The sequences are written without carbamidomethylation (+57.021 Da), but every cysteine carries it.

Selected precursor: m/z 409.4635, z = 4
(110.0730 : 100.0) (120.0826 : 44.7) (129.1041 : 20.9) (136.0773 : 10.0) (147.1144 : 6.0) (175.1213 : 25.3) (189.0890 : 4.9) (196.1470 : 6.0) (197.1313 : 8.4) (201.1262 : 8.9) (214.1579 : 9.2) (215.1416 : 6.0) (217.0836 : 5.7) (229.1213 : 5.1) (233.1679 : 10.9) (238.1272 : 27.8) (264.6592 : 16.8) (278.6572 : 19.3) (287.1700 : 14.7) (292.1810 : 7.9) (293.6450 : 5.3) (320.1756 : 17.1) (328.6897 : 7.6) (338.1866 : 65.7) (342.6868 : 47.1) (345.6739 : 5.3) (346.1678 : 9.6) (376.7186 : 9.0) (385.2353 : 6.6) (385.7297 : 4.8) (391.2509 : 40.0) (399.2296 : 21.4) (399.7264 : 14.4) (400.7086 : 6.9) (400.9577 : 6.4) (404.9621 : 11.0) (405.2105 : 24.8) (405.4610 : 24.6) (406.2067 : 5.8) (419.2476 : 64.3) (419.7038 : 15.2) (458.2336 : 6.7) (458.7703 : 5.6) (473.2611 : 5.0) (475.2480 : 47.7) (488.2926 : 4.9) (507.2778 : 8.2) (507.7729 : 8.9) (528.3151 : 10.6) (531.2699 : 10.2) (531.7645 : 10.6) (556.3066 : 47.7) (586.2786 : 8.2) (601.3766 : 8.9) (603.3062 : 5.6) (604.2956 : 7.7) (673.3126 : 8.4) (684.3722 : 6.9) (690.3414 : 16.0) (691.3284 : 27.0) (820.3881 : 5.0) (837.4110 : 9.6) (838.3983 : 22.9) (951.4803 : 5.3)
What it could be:
- RYVHQLFSQ[+0.9840]HYR - high
Modified residues: deamidation on Q9
Elemental formula: C75H107N23O19
Precursor mass error: +8.3 ppm
Matched intensity: 77%
Protein's organism: Homo sapiens
Precursor neutral mass: 1633.825 Da
Residues the ladder does not order: R1-Y2
Ion assignments: 175.12 is y1; 338.19 is y2; 475.25 is y3; 238.13 is y3²⁺; 604.30 is y4; 691.33 is y5; 346.17 is y5²⁺; 838.40 is y6; 419.70 is y6²⁺; 951.48 is y7; 406.21 is y9³⁺; 320.18 is b2; 419.25 is b3; 556.31 is b4; 278.66 is b4²⁺; 684.37 is b5; 342.69 is b5²⁺; 399.23 is b6²⁺; 586.28 is y4-H2O; 673.31 is y5-H2O; 820.39 is y6-H2O; 531.27 is y8-H2O²⁺; 531.76 is y8-NH3²⁺; 507.28 is b8-H2O²⁺; 507.77 is b8-NH3²⁺; 292.18 is a2; 391.25 is a3; 528.32 is a4; 404.96 is prec-H2O⁴⁺; 405.21 is prec-NH3⁴⁺; 189.09 is internal-SQ[+0.9840]-CO; 217.08 is internal-SQ[+0.9840]; 110.07 is imm(H); 120.08 is imm(F); 136.08 is imm(Y); 405.46 is prec-NH3⁴⁺+i

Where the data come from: Species of origin: Homo sapiens. Digestion: trypsin. The fragmentation method was HCD.